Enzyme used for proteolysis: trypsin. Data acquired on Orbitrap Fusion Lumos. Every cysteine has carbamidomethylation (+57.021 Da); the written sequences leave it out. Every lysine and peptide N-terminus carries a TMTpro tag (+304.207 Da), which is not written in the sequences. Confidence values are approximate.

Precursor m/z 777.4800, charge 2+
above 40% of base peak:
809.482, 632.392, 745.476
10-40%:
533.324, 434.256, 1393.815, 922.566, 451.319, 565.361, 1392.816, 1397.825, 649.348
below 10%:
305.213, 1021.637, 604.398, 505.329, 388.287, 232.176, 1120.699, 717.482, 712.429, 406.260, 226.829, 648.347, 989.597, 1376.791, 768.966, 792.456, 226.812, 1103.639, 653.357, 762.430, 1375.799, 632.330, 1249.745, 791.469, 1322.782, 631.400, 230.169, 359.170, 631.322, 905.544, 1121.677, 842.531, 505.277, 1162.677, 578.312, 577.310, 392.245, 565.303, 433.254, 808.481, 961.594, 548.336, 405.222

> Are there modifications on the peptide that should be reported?
None.

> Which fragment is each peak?
- 305.213: tag ion
- 359.170: internal PFN
- 406.260: a1
- 434.256: b1
- 451.319: y1
- 505.329: a2
- 533.324: b2
- 548.336: y2-NH3
- 565.361: y2
- 604.398: a3
- 632.392: b3
- 712.429: y3
- 717.482: a4
- 745.476: b4
- 768.966: precursor-NH3++
- 791.469: y4-H2O
- 792.456: y4-NH3
- 809.482: y4
- 842.531: b5
- 905.544: y5-NH3
- 922.566: y5
- 989.597: b6
- 1021.637: y6
- 1103.639: b7
- 1120.699: y7

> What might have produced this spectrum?
EVVLPFNK
Match confidence: 99%
Next best: none

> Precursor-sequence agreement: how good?
The computed m/z is 777.4810; the error is therefore -1.3 ppm.

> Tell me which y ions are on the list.
y1, y2, y3, y4, y5, y6 and y7.

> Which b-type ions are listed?
b1, b2, b3, b4, b5, b6 and b7.